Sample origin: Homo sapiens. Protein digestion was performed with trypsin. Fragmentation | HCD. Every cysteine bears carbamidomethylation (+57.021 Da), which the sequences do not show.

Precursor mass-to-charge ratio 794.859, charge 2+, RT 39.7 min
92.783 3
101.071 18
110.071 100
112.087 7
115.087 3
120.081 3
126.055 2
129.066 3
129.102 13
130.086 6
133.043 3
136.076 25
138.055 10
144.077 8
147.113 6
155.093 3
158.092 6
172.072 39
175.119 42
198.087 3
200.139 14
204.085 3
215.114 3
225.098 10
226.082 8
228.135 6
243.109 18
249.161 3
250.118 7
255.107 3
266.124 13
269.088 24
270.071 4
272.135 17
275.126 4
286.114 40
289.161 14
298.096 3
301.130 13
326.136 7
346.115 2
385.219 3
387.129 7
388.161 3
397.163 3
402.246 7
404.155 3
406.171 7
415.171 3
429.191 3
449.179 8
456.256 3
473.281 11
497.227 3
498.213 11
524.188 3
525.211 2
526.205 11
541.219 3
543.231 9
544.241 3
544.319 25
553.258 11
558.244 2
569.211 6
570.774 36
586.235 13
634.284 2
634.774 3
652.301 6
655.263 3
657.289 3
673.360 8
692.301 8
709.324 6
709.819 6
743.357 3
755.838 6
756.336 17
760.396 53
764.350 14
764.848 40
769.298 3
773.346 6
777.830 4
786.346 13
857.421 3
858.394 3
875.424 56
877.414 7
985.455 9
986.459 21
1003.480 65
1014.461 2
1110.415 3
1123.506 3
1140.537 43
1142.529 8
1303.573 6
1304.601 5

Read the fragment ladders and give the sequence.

Precursor m/z = 794.859, charge = 2+, neutral mass = 1587.703 Da.

Take water plus a proton (19.018) as the start and read the y series from the C-terminus:
y1 175.119: +156.101 = R
y2 289.161: +114.042 = N
y3 402.246: +113.085 = L/I
y4 473.281: +71.035 = A
y5 544.319: +71.038 = A
y6 673.360: +129.041 = E
y7 760.396: +87.036 = S
y8 875.424: +115.028 = D
y9 1003.480: +128.056 = Q
y10 1140.537: +137.057 = H
Beyond the last y ion, up to the whole peptide (MH+): 448.17 = a gap of unknown composition

b series from the N-terminal end, starting value H+ (1.007):
b(n) 172.072: +171.065 = a gap (could be G + N, in either order)
b(n) 286.114: +114.042 = N
b(n) 449.179: +163.065 = Y
b(n) 586.235: +137.056 = H

So far the sequence reads [gap 171.065]NYHQDSEAALNR, with masses in place of the unread parts. Each L may be isoleucine.

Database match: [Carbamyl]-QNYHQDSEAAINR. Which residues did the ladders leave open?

171.065: [Carbamyl]-Q, 171.064 by calculation
Peptide mass: 1587.703 Da (calculated).

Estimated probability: 99%
Interpreted peaks: 101.071: imm Q | 110.071: imm H | 112.087: imm R-NH3 | 136.076: imm Y | 144.077: a1 | 158.092: y1-NH3 | 172.072: b1 | 175.119: y1 | 200.139: internal-IN-CO | 228.135: internal-IN | 266.124: internal-HQ | 269.088: b2-NH3 | 272.135: y2-NH3 | 286.114: b2 | 289.161: y2 | 301.130: internal-YH | 385.219: y3-NH3 | 402.246: y3 | 415.171: b6++ | 429.191: internal-YHQ | 449.179: b3 | 456.256: y4-NH3 | 473.281: y4 | 543.231: internal-NYHQ | 544.319: y5 | 558.244: a4 | 569.211: b4-NH3 | 570.774: y10++ | 586.235: b4 | 652.301: y11++ | 673.360: y6 | 709.324: y12++ | 709.819: y12++ 13C | 743.357: y7-NH3 | 760.396: y7 | 786.346: precursor-NH3++ | 857.421: y8-H2O | 858.394: y8-NH3 | 875.424: y8 | 985.455: y9-H2O | 986.459: y9-NH3 | 1003.480: y9 | 1123.506: y10-NH3 | 1140.537: y10